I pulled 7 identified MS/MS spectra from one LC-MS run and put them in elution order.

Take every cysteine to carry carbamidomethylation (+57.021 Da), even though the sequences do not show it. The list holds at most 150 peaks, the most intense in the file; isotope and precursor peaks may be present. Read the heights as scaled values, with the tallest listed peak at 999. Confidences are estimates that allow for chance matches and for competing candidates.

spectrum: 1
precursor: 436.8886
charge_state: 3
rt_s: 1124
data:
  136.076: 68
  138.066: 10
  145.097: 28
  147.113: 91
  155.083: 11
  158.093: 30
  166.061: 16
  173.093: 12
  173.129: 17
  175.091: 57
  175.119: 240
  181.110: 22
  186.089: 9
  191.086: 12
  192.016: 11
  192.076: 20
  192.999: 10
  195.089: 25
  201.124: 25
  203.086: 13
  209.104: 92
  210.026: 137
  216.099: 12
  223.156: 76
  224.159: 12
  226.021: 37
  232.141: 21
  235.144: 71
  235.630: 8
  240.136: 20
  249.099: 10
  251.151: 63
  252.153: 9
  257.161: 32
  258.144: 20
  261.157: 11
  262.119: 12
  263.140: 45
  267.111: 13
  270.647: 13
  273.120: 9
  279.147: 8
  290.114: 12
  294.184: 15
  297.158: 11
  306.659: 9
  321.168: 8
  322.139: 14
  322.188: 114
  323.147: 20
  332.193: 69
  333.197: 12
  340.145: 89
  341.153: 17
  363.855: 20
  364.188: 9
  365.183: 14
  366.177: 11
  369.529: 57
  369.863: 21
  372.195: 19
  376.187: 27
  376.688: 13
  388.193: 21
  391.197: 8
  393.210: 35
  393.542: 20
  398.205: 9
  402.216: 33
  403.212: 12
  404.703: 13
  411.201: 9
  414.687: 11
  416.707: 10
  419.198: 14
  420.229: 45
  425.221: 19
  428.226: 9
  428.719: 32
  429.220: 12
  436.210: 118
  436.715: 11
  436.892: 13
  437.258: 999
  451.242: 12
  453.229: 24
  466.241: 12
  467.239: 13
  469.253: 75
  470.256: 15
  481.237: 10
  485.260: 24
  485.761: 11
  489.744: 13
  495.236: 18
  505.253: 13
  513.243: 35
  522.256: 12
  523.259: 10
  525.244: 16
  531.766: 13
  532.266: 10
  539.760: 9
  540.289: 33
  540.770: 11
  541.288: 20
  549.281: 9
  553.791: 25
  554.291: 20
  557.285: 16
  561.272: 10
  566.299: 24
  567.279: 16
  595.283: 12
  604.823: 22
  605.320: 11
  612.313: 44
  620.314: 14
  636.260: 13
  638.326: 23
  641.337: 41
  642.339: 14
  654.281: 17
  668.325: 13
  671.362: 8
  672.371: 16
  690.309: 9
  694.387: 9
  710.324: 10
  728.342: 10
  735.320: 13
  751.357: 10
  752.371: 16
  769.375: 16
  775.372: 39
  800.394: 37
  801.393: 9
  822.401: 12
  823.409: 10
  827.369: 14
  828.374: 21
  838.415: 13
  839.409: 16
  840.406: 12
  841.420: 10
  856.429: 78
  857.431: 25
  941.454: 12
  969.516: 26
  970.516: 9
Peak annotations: int(AHI) 322.188; y_1 147.113; b_3 340.145; y_8 856.429; y_4 469.253; y_3 332.193; y_10(3+) 369.529; a_2 175.091; y_6 641.337; y_11(3+) 393.210; y_5 540.289; y_2-18 257.161; y_8(2+) 428.719; y_9 969.516; y_10(2+) 553.791; y_8 iso1 857.431; b_4 453.229; y_9(2+) 485.260; y_10(3+) iso1 369.863; y_2-17 258.144; int(HGQ) 323.147; y_11(3+) iso1 393.542; y_5 iso1 541.288; y_10(2+) iso1 554.291; b_7 769.375; y_8-17 839.409; y_7-17 752.371; y_4 iso1 470.256; y_6 iso1 642.339; prec(3+) 436.892; b_6 668.325; b_2 203.086; y_8-18 838.415; y_5(2+) 270.647; b_8-18 822.401; b_5-18 522.256; y_3 iso1 333.197; y_8(2+) iso1 429.220; y_8-17 iso1 840.406; int(HISQ) 466.241; y_4-18 451.242; y_9(2+) iso1 485.761; b_7-18 751.357; b_8-18 iso1 823.409; y_9 iso1 970.516
Candidates:
- MAHISQTAHGQK (near certain)
Modified residues: none | Elemental formula: C54H89N19O17S | Bonds covered: 9 of 11 | Neutral mass: 1307.644 Da

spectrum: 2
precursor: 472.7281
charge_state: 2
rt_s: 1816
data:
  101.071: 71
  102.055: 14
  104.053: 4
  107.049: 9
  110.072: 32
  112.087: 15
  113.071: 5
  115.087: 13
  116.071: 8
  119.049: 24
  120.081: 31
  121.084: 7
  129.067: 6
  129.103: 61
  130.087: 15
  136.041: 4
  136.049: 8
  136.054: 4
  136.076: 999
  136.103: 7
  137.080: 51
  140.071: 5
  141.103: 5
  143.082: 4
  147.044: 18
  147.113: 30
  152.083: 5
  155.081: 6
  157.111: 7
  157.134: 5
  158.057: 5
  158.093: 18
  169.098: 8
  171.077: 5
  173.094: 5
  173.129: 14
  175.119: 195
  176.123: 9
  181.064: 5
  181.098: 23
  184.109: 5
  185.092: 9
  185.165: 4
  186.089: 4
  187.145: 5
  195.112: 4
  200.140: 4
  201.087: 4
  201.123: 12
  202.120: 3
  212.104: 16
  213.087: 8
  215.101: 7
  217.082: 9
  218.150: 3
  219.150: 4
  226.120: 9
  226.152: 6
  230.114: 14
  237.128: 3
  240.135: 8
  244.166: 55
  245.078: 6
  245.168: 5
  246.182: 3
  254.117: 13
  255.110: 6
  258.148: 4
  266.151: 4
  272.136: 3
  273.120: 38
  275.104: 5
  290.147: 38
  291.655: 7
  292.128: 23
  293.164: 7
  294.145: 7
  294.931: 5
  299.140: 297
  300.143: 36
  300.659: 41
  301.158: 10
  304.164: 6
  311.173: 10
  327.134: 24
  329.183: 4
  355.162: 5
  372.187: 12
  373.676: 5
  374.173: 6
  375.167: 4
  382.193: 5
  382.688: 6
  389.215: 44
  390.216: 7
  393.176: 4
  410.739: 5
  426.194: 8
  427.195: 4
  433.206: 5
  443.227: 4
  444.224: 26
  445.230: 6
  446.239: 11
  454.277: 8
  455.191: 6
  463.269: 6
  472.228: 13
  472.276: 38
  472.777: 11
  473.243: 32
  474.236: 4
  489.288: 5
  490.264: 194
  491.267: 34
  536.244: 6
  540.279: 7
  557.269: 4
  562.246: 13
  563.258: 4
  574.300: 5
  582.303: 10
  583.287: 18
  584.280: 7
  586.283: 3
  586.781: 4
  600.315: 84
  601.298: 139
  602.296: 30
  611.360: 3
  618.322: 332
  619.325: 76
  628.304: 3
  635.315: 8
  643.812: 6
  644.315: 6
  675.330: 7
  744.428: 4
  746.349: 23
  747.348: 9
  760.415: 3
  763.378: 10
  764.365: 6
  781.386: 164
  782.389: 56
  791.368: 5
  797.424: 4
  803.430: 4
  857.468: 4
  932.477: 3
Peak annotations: Imm-Y 136.076; y_5 618.322; a_2 299.140; y_1 175.119; y_4 490.264; y_6 781.386; y_5-17 601.298; y_5-18 600.315; y_5 iso1 619.325; Imm-Q 101.071; y_6 iso1 782.389; Imm-Y iso1 137.080; y_3 389.215; y_5-18(2+) 300.659; y_2-17 273.120; y_2 290.147; a_2 iso1 300.143; y_4 iso1 491.267; y_5-17 iso1 602.296; b_2 327.134; int(YQ) 292.128; y_1-17 158.093; int(QT-18) 212.104; Imm-R-17 112.087; int(TV-28) 173.129; int(QT) 230.114; y_3-17 372.187; int(TV) 201.123; int(QTV-18) 311.173; y_6-18 763.378; y_5-18(2+) iso1 301.158; y_1 iso1 176.123; int(VD) 215.101; y_1-18 157.111; y_3 iso1 390.216; y_6-17 764.365; b_3 455.191; y_6-18(2+) 382.193; int(YQT) 393.176; int(YQT-18) 375.167; int(QTV) 329.183; y_2-18 272.136; int(QT-28) 202.120
Candidates:
- YYQTVDR (near certain)
Modified residues: none | Elemental formula: C42H61N11O14 | Bonds covered: 6 of 6 | Neutral mass: 943.442 Da

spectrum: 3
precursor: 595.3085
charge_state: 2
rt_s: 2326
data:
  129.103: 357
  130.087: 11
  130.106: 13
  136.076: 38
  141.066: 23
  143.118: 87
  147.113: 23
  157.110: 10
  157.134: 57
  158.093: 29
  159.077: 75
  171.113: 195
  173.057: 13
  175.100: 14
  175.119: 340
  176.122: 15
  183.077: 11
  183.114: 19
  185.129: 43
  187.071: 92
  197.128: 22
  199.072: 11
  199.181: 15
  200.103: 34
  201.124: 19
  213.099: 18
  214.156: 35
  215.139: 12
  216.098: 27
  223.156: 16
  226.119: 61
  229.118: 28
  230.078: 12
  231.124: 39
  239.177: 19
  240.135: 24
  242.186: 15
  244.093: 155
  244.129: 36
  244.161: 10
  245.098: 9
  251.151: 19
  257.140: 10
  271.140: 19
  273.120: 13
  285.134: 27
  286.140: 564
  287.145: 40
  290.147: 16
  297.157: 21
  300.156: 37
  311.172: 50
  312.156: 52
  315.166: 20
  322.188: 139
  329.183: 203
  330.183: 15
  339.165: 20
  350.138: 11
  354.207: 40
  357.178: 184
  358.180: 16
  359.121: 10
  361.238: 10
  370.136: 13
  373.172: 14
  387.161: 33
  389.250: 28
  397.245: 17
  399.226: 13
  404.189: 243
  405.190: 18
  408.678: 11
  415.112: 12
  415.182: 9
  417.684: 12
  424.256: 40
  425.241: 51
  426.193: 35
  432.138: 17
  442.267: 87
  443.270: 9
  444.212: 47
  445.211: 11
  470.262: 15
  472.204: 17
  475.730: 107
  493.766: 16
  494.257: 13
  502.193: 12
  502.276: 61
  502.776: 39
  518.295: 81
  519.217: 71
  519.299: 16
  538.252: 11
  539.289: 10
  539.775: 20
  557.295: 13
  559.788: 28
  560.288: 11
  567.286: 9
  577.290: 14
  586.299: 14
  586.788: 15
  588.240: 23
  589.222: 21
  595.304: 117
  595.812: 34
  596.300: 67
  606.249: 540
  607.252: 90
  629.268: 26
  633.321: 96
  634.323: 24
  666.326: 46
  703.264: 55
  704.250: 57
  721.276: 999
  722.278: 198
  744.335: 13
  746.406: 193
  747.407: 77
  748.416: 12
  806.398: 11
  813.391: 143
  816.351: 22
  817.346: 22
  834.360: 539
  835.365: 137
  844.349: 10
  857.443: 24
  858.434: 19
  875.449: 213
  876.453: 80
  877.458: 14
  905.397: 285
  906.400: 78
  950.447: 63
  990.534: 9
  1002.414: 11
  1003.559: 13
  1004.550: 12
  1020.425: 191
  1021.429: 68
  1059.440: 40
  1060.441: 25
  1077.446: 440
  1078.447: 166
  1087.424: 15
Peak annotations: y_1 175.119; y_7 875.449; y_6 746.406; prec(2+) 595.304; y_5 633.321; b_2 187.071; y_4 518.295; y_7 iso1 876.453; y_6 iso1 747.407; a_2 159.077; y_8(2+) 502.276; b_4 444.212; y_8(2+) iso1 502.776; y_1-17 158.093; y_3 389.250; y_9(2+) 559.788; y_7-18 857.443; y_5 iso1 634.323; b_3-18 297.157; b_3 315.166; y_8-17(2+) 493.766; y_4 iso1 519.299; y_1 iso1 176.122; prec-18(2+) 586.299; y_7 iso2 877.458; b_5 557.295; y_6 iso2 748.416; b_4 iso1 445.211; y_9(2+) iso1 560.288; b_5-18 539.289; y_1-18 157.110
Candidates:
- ADKELDETLR (near certain)
Modified residues: none | Elemental formula: C49H84N14O20 | Bonds covered: 8 of 9 | Neutral mass: 1188.602 Da
Likely co-fragmented peptide: LGDALDSDNDR, 2+, precursor 595.77. Ions: b_2 171.113; b_3 286.140; y_2 290.147; b_4 357.178; y_3 404.189; b_5 470.262; y_4 519.217; y_5 606.249; y_6 721.276; y_7 834.360; y_8 905.397; y_9 1020.425; y_10 1077.446

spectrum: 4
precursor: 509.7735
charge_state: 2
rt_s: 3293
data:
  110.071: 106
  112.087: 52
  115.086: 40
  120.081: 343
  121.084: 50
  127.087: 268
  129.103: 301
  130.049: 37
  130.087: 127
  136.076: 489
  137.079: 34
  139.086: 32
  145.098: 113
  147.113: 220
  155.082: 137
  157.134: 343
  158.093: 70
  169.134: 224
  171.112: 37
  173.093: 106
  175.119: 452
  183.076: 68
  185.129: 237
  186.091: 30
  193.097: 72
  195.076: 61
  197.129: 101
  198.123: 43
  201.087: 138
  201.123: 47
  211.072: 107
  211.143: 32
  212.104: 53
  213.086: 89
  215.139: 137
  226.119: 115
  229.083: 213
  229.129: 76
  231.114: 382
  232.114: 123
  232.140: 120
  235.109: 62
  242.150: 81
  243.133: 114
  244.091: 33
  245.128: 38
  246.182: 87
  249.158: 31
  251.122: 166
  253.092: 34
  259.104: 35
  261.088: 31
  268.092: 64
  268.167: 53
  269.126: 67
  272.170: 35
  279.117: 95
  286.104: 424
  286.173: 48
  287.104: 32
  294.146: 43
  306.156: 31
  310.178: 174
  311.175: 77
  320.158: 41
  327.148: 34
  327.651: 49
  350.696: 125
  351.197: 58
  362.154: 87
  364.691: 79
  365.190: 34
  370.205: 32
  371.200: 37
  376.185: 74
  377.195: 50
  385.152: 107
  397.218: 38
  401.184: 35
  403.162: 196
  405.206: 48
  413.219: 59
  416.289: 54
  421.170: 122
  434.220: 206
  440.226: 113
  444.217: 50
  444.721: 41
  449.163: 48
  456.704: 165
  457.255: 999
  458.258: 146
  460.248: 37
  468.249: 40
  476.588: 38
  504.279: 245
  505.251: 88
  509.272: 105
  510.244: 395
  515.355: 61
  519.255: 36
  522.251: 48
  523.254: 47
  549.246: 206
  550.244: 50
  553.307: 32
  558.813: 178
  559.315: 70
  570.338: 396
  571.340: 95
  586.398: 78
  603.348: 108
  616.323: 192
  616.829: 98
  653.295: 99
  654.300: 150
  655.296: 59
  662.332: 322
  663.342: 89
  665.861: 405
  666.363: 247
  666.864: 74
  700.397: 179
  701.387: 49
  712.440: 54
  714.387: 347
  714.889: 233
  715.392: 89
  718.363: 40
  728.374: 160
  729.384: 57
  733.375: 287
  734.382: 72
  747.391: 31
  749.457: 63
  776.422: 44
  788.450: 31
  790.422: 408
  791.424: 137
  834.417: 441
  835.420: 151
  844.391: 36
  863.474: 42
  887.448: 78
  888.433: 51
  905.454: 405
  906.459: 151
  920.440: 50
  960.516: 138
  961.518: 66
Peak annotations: y_1 175.119; y_7 834.417; y_8 905.454; a_2 157.134; y_5 662.332; y_6 733.375; b_2 185.129; y_4 549.246; y_3 434.220; y_8 iso1 906.459; y_7 iso1 835.420; y_8-18 887.448; y_6 iso1 734.382; y_1-17 158.093; b_3-18 268.167; Imm-R-17 112.087; y_8-17 888.433; y_4 iso1 550.244; y_2 306.156
Candidates:
- IATALDQMR (near certain)
Modified residues: none | Elemental formula: C42H75N13O14S | Bonds covered: 8 of 8 | Neutral mass: 1017.532 Da
Likely co-fragmented peptide: VPVDRPYPVTVER, 3+, precursor 509.62. Ions: b_2 197.129; y_4 504.279; y_5 603.348; y_6 700.397; y_8 960.516

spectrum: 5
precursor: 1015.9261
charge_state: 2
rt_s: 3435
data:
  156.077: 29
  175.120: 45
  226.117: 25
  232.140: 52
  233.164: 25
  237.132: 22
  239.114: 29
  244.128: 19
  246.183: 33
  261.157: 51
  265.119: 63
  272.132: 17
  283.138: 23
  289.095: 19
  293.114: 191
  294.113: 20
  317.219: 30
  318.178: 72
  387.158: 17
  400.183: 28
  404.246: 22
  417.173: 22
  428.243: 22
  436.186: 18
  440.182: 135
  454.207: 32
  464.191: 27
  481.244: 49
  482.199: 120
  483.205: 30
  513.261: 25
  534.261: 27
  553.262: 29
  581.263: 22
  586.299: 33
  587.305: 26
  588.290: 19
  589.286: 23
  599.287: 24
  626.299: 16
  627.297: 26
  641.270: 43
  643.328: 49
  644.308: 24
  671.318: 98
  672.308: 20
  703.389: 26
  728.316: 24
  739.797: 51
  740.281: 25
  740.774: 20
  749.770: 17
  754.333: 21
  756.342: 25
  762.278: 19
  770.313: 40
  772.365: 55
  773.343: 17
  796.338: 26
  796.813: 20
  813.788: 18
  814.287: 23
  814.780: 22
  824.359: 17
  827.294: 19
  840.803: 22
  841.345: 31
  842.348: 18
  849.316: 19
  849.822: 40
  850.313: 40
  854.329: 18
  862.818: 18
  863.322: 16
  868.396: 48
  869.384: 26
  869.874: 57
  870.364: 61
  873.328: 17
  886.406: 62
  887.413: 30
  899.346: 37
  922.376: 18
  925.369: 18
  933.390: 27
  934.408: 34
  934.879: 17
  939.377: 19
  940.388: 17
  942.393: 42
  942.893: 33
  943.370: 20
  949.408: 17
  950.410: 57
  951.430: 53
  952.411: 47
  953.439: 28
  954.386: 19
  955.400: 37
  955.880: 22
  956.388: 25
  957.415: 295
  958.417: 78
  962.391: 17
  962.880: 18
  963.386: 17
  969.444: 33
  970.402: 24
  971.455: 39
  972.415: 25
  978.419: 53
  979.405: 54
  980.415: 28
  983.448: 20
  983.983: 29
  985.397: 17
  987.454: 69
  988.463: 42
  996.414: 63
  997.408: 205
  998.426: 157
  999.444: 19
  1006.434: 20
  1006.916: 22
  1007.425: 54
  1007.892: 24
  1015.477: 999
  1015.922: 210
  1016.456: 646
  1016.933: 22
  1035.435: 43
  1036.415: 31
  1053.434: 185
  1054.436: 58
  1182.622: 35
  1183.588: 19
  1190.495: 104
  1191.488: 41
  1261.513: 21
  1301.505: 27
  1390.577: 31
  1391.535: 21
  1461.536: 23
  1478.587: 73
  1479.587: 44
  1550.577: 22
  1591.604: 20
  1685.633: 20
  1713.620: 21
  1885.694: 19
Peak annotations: prec(2+) 1015.922; b_2 293.114; y_9 1053.434; b_3 440.182; y_10 1190.495; y_12 1478.587; y_3 318.178; a_2 265.119; y_8 996.414; y_9 iso1 1054.436; y_14(2+) 869.874; prec-17(2+) 1007.425; b_7 978.419; y_12(2+) 739.797; y_2 261.157; y_4 481.244; y_12 iso1 1479.587; y_5 641.270; b_8 1035.435; y_6 770.313; y_7 899.346; y_15(2+) 934.408; b_11 1390.577; b_6 841.345; y_9-17 1036.415; b_4 553.262; y_11-17 1301.505; y_13(2+) 796.338; y_12-17 1461.536; prec-18(2+) 1006.916; y_2-17 244.128; b_6 iso1 842.348
Candidates:
- YEFICQHGPEECYGNK (near certain)
Modified residues: only the fixed ones | Elemental formula: C88H123N23O29S2 | Bonds covered: 13 of 15 | Neutral mass: 2029.838 Da

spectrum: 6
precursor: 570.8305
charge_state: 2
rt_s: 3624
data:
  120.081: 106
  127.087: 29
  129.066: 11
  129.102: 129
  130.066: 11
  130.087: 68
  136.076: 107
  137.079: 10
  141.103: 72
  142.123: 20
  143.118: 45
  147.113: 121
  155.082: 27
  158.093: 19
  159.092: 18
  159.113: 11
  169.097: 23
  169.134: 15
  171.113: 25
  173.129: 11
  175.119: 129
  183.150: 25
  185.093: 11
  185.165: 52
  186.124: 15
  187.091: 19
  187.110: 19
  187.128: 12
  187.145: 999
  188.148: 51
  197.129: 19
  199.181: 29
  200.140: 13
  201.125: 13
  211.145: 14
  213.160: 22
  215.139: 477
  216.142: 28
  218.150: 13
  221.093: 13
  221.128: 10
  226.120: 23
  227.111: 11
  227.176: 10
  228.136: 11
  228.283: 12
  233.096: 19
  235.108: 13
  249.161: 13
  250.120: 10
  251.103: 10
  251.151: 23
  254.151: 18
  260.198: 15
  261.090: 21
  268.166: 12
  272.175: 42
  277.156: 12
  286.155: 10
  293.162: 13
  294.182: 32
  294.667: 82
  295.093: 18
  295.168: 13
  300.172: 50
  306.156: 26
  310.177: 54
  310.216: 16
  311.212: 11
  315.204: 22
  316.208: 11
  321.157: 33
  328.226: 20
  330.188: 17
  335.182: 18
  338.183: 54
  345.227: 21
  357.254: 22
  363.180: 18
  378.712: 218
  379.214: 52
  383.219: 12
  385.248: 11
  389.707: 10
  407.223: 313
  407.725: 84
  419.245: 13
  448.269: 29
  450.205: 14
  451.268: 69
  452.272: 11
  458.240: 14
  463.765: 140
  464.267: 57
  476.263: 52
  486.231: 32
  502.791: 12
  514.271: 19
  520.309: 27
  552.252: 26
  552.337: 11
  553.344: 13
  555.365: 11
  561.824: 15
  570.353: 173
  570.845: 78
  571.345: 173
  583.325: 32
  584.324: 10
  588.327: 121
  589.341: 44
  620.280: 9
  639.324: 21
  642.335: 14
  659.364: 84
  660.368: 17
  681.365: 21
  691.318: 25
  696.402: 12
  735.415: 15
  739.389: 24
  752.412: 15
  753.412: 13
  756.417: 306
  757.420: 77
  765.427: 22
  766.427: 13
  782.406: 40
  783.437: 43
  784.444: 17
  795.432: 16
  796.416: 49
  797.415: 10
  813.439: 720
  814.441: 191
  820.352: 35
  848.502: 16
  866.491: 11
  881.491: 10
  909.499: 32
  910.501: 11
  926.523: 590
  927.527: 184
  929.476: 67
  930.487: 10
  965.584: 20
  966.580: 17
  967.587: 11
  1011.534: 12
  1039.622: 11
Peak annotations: a_2 187.145; y_7 813.439; y_8 926.523; b_2 215.139; y_7(2+) 407.223; y_6 756.417; y_6(2+) 378.712; y_7 iso1 814.441; y_8 iso1 927.527; y_8(2+) 463.765; y_1 175.119; y_4 588.327; Imm-Y 136.076; y_7(2+) iso1 407.725; y_5 659.364; y_6 iso1 757.420; int(PA-28) 141.103; y_3 451.268; y_8(2+) iso1 464.267; y_2 338.183; y_6(2+) iso1 379.214; a_2 iso1 188.148; y_7-17 796.416; int(LG-28) 143.118; y_2-17 321.157; y_8-17 909.499; int(GP-28) 127.087; int(LL-28) 199.181; b_2 iso1 216.142; int(GP) 155.082; y_9(2+) 520.309; int(PAH) 306.156; int(LG) 171.113; y_6-17 739.389; int(GPA) 226.120; int(PA) 169.097; int(HL) 251.151; a_4 357.254; b_3 328.226; b_2-18 197.129; y_1-17 158.093; int(GPAH) 363.180; y_5(2+) 330.188; y_5 iso1 660.368; b_3-18 310.216; prec-18(2+) 561.824; y_5-17 642.335; int(LY-28) 249.161; int(LY) 277.156; int(LGP) 268.166; y_3 iso1 452.272; y_8-17 iso1 910.501; b_4 385.248; y_7-17 iso1 797.415; int(LL) 227.176; Imm-Y iso1 137.079
Candidates:
- TLLGPAHLYR (near certain)
Modified residues: none | Elemental formula: C53H85N15O13 | Bonds covered: 9 of 9 | Neutral mass: 1139.646 Da

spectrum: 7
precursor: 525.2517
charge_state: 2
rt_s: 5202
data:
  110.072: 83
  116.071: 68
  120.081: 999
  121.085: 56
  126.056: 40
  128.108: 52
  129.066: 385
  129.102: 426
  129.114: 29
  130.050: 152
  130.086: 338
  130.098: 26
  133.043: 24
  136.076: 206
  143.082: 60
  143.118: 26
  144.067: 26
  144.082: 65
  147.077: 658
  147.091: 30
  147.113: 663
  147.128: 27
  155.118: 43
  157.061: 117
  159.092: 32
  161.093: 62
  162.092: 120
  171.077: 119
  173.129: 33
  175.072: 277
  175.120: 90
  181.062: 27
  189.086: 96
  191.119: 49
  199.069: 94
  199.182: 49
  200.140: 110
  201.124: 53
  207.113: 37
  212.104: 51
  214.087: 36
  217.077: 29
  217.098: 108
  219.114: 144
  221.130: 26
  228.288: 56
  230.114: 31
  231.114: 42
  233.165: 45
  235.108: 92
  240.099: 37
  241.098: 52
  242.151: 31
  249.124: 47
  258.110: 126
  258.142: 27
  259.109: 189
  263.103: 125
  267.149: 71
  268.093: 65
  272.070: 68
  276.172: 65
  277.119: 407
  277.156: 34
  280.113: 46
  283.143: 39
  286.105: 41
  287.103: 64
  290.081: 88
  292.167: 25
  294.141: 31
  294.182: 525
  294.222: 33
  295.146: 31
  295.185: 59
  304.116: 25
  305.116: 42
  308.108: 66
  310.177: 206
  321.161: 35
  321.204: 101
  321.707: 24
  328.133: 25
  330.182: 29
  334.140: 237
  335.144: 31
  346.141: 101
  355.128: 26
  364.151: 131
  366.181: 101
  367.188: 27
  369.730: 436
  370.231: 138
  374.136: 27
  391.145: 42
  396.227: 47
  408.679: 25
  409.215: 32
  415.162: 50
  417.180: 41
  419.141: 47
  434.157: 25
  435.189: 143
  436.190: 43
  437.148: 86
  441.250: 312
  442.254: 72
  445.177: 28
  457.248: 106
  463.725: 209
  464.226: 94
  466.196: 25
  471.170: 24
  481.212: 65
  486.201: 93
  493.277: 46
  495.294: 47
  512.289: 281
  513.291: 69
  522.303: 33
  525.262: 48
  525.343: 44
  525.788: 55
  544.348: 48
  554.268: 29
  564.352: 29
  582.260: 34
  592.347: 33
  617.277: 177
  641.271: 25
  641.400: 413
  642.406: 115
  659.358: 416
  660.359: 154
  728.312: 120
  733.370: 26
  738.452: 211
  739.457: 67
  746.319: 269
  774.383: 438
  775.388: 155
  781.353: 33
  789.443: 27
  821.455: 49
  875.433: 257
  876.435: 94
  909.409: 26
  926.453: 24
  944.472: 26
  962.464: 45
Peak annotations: Imm-F 120.081; y_1 147.113; a_2 147.077; y_2 294.182; y_6 774.383; y_1-18 129.102; y_5 659.358; y_1-17 130.086; y_3 441.250; y_4 512.289; b_2 175.072; y_7 875.433; int(DFA) 334.140; y_6 iso1 775.388; y_5 iso1 660.359; int(TDFA) 435.189; int(TDF) 364.151; b_3-18 258.110; b_2-18 157.061; int(TDF-18) 346.141; int(FAF) 366.181; y_7 iso1 876.435; y_3 iso1 442.254; y_4 iso1 513.291; int(DFAF) 481.212; y_2-18 276.172; y_2 iso1 295.185; Imm-F iso1 121.085; y_8 962.464; int(TDFA) iso1 436.190; b_4 391.145; int(STD-18) 286.105; y_2-17 277.156; int(DFA) iso1 335.144; y_5(2+) 330.182; int(FAF) iso1 367.188; int(STD) 304.116
Candidates:
- SSTDFAFFK (near certain)
Modified residues: none | Elemental formula: C50H68N10O15 | Bonds covered: 8 of 8 | Neutral mass: 1048.489 Da

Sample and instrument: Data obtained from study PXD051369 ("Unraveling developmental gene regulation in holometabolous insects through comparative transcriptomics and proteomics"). Sample source (organism): Bombyx mori. The sample: material: whole animal; time: pupa, day 3 post-pupation; stage: pupa. Enzyme used for proteolysis: trypsin. Run on Orbitrap Exploris 480, fragmented with HCD.